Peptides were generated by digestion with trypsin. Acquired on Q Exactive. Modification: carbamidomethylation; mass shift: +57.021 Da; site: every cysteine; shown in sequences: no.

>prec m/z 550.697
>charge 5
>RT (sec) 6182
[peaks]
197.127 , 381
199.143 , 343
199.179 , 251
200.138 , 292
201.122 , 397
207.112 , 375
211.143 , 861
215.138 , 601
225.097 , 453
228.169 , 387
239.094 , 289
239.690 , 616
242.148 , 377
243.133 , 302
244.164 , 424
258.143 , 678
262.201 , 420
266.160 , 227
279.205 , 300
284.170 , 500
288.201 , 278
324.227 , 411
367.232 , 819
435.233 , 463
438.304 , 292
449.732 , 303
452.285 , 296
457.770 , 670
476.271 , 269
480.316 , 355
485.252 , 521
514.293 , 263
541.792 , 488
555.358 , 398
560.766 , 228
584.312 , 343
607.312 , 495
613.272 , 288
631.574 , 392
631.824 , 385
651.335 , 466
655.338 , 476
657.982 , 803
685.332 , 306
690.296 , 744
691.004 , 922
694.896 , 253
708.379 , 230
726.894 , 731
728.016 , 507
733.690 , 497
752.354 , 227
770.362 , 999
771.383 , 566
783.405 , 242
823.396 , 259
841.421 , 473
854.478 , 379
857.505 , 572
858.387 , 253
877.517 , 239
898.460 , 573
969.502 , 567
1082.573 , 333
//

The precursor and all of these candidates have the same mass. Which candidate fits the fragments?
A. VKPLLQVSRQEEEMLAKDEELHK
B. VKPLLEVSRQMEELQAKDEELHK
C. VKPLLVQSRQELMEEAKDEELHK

A
Match counts for b and y ions: 16 for A, 12 for B and 13 for C.

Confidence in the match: 99%
Labelled peaks:
284.17,y2
655.34,y5
770.36,y6
898.46,y7
449.73,y7^2+
969.50,y8
485.25,y8^2+
1082.57,y9
541.79,y9^2+
607.31,y10^2+
657.98,y16^3+
691.00,y17^3+
733.69,y18^3+
771.38,y19^3+
228.17,b2
438.30,b4
266.16,y2-H2O
752.35,y6-H2O
211.14,b2-NH3
324.23,internal-PLL
452.29,internal-PLLQ